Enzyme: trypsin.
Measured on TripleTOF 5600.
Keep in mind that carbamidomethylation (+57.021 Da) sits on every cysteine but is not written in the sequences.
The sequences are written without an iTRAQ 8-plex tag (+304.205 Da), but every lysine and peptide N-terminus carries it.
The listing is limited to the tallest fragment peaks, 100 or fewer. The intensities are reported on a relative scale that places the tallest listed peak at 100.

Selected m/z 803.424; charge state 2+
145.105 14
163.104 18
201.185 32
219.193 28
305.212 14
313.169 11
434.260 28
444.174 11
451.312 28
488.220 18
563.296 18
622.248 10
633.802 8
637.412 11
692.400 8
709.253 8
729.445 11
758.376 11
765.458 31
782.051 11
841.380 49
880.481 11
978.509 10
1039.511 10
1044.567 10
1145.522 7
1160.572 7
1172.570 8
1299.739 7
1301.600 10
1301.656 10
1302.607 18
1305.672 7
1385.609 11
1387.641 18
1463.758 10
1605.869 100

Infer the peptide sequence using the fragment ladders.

At charge 2+, a precursor m/z of 803.424 gives a neutral mass of 1604.833 Da.

Stepping through the y ions from the C-terminus, beginning from water plus a proton (19.018):
y1 451.312: +432.294 = K(+304.21)
y 765.458: +314.146 = a gap consistent with Q + W
y 880.481: +115.023 = maybe D
y 1172.570: +292.089 = a gap consistent with E + Y
End of the y ladder to MH+: 433.27 = E with the terminal +304.21

The b series goes from the N-terminus, and its starting value is a proton (1.007):
b1 434.260: +433.253 = E with the terminal +304.21
b2 563.296: +129.036 = E
b4 841.380: +278.084 = a gap consistent with D + Y, or M + M(+15.99)

Joining the ladders at b 563.296 and y 880.481: 163.07 = Y

Reading, N- to C-terminus: EEY[115.023 Da][314.146 Da]K (unresolved stretches are given as masses).

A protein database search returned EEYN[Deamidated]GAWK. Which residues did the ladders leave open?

- N[Deamidated]: calculated 115.027, observed 115.023
- GAW: calculated 314.138, observed 314.146
Total: 1604.830 Da calculated, 1604.833 Da from the precursor.

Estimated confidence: secure
Explained peaks:
| m/z | ion |
|---|---|
| 451.31 | y1 +K |
| 765.46 | y4 +GAW |
| 880.48 | y5 +N[Deamidated] |
| 1172.57 | y7 +EY |
| 434.26 | b1 +E |
| 563.30 | b2 +E |
| 841.38 | b4 +YN[Deamidated] |
| 305.21 | whole tag |